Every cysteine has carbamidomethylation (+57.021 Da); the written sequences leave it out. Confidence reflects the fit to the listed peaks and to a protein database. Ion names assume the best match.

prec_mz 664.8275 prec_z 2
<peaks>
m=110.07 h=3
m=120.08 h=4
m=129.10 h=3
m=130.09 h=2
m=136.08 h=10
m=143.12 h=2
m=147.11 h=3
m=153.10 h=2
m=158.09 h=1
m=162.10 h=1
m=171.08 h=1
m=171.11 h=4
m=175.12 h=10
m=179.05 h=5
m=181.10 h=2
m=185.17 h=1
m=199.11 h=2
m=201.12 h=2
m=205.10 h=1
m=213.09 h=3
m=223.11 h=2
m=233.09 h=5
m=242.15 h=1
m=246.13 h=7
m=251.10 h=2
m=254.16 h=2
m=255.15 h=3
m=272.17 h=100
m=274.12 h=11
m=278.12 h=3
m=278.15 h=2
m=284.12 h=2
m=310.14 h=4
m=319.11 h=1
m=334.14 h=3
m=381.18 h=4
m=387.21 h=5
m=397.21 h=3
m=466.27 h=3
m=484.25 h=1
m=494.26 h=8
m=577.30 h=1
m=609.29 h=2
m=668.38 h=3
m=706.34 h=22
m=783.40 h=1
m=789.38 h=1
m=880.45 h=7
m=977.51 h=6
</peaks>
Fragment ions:
y1 +R 175.12
y2 +P 272.17
y4 +PD 484.25
y6 +AL 668.38
y7 +D 783.40
y8 +P 880.45
y9 +P 977.51
b2 +YS 251.10
y1-NH3 158.09
y2-H2O 254.16
y2-NH3 255.15
b2-H2O 233.09
b3-H2O 334.14
a2 223.11
int(TP-CO) 171.11
int(TP-H2O) 181.10
int(TP) 199.11
int(PD) 213.09
int(PDA) 284.12
int(PPD) 310.14
int(PPDA) 381.18
int(PDAL) 397.21
int(PPDAL) 494.26
int(PDALPD) 609.29
immonium Y 136.08
Best match: YSTPPDALPDPR, probability 99%
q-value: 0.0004 | Precursor neutral mass: 1327.640 Da

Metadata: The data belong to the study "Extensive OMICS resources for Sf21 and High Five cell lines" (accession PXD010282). The study's record names Spodoptera frugiperda and Trichoplusia ni. The sample: strain: Sf21; material: cells; extract: tryptic peptides, high pH reversed-phase prefractionated; method: MaxQuant Andromeda peak list, HCD FTMS. The digestion used trypsin. These are deconvoluted peaks, so an ion of higher charge, the precursor included, can appear at its 1+ m/z.